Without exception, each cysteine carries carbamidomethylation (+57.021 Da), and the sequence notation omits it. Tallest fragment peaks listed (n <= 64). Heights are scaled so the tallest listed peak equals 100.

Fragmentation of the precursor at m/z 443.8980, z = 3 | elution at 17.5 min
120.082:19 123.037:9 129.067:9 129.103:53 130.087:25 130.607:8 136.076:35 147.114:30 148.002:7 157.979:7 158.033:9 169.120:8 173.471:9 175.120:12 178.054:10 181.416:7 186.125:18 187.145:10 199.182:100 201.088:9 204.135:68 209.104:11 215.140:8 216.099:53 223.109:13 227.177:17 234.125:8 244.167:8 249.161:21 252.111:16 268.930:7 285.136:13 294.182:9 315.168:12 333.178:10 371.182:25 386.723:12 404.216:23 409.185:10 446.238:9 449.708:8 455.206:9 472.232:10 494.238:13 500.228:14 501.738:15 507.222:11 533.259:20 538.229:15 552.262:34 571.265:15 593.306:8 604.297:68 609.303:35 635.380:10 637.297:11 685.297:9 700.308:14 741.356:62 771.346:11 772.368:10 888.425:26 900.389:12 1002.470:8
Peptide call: IITNFHAEAEGK
Chance of being right: 99%
Modified residues: none
Calculated mass: 1328.6725 Da
Bond coverage: 10 of 11
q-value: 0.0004
Source protein: Putative methanol dehydrogenase regulatory protein (moxR, Q1PVI8)
Neutral mass: 1328.672 Da
Fragment ions: y1 147.114, y2 204.135, y3 333.178, y4 404.216, y5 533.259, y6 604.297, y7 741.356, y7^2+ 371.182, y8 888.425, y9 1002.470, y9^2+ 501.738, y10^2+ 552.262, b2 227.177, y1-H2O 129.103, y1-NH3 130.087, y2-H2O 186.125, y3-H2O 315.168, a2 199.182, int(IT-CO) 187.145, int(AE) 201.088, int(HA) 209.104, int(IT) 215.140, int(TN) 216.099, int(FH) 285.136, int(HAEA) 409.185, int(TNFH) 500.228, immonium F 120.082

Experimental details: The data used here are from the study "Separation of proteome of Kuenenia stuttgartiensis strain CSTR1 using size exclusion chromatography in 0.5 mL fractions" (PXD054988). The sample was taken from Candidatus Kuenenia stuttgartensis. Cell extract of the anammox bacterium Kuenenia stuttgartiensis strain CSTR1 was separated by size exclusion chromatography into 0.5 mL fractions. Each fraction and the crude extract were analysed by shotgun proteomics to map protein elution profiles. French press lysis, SEC (Superdex 200, 100 mM ammonium bicarbonate), GAPDH internal standard, DTT/IAA, trypsin digestion, C18 desalting, nano-LC-MS/MS on Orbitrap Fusion, 60 min gradient. Cleaved with trypsin. Instrument: Orbitrap Fusion, HCD.